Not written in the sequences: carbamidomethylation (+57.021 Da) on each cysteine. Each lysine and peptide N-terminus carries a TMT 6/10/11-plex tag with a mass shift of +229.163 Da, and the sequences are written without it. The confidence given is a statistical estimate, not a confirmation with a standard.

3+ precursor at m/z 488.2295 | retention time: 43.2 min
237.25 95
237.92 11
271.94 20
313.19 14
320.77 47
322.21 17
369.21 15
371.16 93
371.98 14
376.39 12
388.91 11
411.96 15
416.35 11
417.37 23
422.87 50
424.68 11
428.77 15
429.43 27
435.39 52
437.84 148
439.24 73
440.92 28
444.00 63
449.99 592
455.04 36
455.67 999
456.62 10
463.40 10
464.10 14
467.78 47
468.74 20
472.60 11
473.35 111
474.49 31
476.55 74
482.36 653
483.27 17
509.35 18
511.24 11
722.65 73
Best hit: NS[Phospho]PNTS[Phospho]PK
Certainty: 0.90
Close rivals: none
Error: -0.3 ppm; Matched intensity: 58%; Bond coverage: 3 of 7; Organism: Mus musculus; Neutral mass: 1461.667 Da; Order not fixed by the main ion series: N1-N4, P7-K8
Peak identities: 237.25 is y2²⁺; 320.77 is y3²⁺; 371.16 is y4²⁺; 455.67 is precursor-H3PO4³⁺; 467.78 is y6-H2O²⁺; 473.35 is y2; 474.49 is y2 13C; 482.36 is precursor-H2O³⁺

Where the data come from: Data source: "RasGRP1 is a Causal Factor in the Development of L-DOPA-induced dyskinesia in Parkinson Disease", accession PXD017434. The sample comes from Mus musculus. Experimental condition: material: striatum; treatment: L-DOPA; extract: phosphopeptide enrichment (Fe-NTA). Proteins were digested with trypsin. The instrument in this experiment was Orbitrap Fusion; ions were fragmented by CID. Fragment m/z values are accurate only to about 0.5.